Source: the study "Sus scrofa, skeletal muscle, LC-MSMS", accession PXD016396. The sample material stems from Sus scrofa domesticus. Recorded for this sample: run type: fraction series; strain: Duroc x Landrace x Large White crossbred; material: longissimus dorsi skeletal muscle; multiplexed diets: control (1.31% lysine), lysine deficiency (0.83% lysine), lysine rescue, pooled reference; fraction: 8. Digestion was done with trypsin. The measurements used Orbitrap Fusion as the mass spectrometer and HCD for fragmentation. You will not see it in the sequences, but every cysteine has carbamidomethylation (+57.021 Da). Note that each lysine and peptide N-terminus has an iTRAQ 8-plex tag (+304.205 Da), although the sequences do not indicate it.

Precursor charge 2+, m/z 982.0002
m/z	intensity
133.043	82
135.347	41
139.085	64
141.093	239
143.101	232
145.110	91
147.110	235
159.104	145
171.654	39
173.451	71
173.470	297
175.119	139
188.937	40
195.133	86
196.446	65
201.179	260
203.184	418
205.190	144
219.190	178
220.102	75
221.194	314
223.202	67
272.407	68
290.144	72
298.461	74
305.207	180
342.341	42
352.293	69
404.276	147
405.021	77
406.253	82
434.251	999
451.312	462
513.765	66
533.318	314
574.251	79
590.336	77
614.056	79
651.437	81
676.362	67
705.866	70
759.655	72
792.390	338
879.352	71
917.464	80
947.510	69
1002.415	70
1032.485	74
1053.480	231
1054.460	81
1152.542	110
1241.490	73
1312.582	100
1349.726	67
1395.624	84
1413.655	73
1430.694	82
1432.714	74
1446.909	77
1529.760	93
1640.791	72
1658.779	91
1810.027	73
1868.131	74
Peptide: EVGSDTCVCTVK [99%]
Chemical formula: C67[13C]14H139N21[15N]2O28S2
Monoisotopic mass: 1962.0012 Da
Intensity explained: 37%
Specificity: one end was not made by the enzyme
Fragment assignments: 133.043 [Imm-C(cam)]; 406.253 [a1+]; 434.251 [b1+]; 451.312 [y1+]; 533.318 [b2+]; 590.336 [b3+]; 651.437 [y3+]; 792.390 [b5+]; 1053.480 [b7+]; 1152.542 [b8+]; 1312.582 [b9+]; 1395.624 [b10-H2O+]; 1413.655 [b10+]; 1430.694 [y10+]; 1529.760 [y11+]